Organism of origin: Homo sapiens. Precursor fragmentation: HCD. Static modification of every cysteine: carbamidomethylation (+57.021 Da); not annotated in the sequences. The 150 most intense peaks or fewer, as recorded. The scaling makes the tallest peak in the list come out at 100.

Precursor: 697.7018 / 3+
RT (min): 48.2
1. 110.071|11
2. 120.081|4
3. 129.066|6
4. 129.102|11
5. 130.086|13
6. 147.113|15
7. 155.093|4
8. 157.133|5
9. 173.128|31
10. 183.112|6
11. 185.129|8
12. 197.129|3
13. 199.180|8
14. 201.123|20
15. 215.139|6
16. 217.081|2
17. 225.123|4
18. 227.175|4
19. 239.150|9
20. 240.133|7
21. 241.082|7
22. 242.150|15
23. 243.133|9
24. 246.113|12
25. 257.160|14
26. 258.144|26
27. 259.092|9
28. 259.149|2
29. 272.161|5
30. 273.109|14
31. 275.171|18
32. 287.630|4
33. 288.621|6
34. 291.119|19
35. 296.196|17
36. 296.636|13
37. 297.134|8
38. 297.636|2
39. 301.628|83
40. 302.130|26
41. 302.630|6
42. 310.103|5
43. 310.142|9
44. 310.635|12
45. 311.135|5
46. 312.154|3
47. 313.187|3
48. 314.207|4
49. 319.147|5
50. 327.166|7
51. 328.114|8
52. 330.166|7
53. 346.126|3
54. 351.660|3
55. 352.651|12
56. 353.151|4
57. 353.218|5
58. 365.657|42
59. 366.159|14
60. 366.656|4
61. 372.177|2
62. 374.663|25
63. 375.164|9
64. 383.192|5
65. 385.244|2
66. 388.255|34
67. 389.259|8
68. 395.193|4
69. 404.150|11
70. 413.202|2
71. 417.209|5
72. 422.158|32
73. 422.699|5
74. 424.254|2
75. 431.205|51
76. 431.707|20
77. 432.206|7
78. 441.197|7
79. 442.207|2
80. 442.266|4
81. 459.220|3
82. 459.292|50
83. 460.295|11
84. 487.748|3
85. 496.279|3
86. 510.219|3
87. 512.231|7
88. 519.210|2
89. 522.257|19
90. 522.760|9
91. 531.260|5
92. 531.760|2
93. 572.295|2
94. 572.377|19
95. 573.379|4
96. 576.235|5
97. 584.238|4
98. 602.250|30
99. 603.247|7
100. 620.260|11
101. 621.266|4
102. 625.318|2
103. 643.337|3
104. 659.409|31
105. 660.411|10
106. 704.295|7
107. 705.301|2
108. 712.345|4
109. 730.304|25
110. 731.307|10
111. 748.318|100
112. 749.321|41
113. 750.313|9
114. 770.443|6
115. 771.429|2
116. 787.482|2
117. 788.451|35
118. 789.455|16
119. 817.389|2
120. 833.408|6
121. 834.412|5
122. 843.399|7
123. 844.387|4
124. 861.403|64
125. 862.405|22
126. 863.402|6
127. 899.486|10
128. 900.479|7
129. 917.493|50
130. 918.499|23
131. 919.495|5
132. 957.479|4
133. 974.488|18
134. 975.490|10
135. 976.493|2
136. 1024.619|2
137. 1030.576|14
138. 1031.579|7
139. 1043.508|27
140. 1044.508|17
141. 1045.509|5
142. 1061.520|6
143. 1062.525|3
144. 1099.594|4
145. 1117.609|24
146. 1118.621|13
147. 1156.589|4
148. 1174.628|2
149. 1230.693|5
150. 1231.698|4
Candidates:
1) HHM(+15.99)PTQLLSIEESLALQK (confidence 95%)
Theoretical neutral mass: 2090.0830 Da; Backbone bonds with an ion: 15 of 17; Protein: DNA-directed RNA polymerase II subunit GRINL1A (POLR2M, P0CAP2); Protein's organism: Homo sapiens; Observed mass: 2090.084 Da; Residues the ladder does not order: H1-M3
Assigned peaks: 748.318 -> b6, 301.628 -> b5-H2O 2+, 861.403 -> b7, 431.205 -> b7 2+, 459.292 -> y4, 917.493 -> y8, 365.657 -> b6-H2O 2+, 749.321 -> b6 13C, 788.451 -> y7, 388.255 -> y3, 422.158 -> b3, 659.409 -> y6, 173.128 -> int. LS-CO, 602.250 -> b5-H2O, 1043.508 -> b9-H2O, 302.130 -> b5-H2O 2+ 13C, 258.144 -> y2-NH3, 730.304 -> b6-H2O, 374.663 -> b6 2+, 1117.609 -> y10, 918.499 -> y8 13C, 862.405 -> b7 13C, 431.707 -> b7 2+ 13C, 201.123 -> int. LS, 572.377 -> y5, 522.257 -> b9-H2O 2+, 275.171 -> y2, 974.488 -> b8, 1044.508 -> b9-H2O 13C, 296.196 -> int. LLS-H2O, 789.455 -> y7 13C, 242.150 -> int. QL, 147.113 -> y1, 366.159 -> b6-H2O 2+ 13C, 257.160 -> y2-H2O, 1030.576 -> y9, 130.086 -> y1-NH3, 1118.621 -> y10 13C, 310.635 -> b5 2+, 620.260 -> b5, 404.150 -> b3-H2O, 460.295 -> y4 13C, 110.071 -> immonium H, 129.102 -> y1-H2O, 660.411 -> y6 13C, 731.307 -> b6-H2O 13C, 899.486 -> y8-H2O, 975.490 -> b8 13C, 375.164 -> b6 2+ 13C, 259.092 -> int. EE, 522.760 -> b9-H2O 2+ 13C, 243.133 -> int. IE, 199.180 -> int. LL-CO, 185.129 -> int. LA, 328.114 -> int. EES-H2O, 389.259 -> y3 13C, 432.206 -> b7 2+ 13C2, 843.399 -> b7-H2O, 1031.579 -> y9 13C, 327.166 -> int. PTQ, 330.166 -> int. SIE, 241.082 -> int. EE-H2O, 215.139 -> int. IE-CO, 770.443 -> y7-H2O, 183.112 -> int. LS-H2O, 863.402 -> b7 13C2, 1061.520 -> b9, 833.408 -> a7, 302.630 -> b5-H2O 2+ 13C2, 157.133 -> int. LA-CO, 311.135 -> b5 2+ 13C, 531.260 -> b9 2+, 834.412 -> a7 13C, 919.495 -> y8 13C2, 272.161 -> int. SLA, 1045.509 -> b9-H2O 13C2, 1230.693 -> y11, 1231.698 -> y11 13C, 573.379 -> y5 13C, 1099.594 -> y10-H2O, 225.123 -> int. IE-H2O, 442.266 -> y4-NH3, 227.175 -> int. LL, 314.207 -> int. LLS, 621.266 -> b5 13C, 1156.589 -> b10-H2O, 487.748 -> b8 2+, 346.126 -> int. EES, 313.187 -> int. ALQ, 312.154 -> int. SIE-H2O, 1062.525 -> b9 13C, 771.429 -> y7-NH3, 217.081 -> int. ES, 385.244 -> int. SLAL, 372.177 -> int. IEE, 976.493 -> b8 13C2, 259.149 -> y2-NH3 13C, 519.210 -> b4, 531.760 -> b9 2+ 13C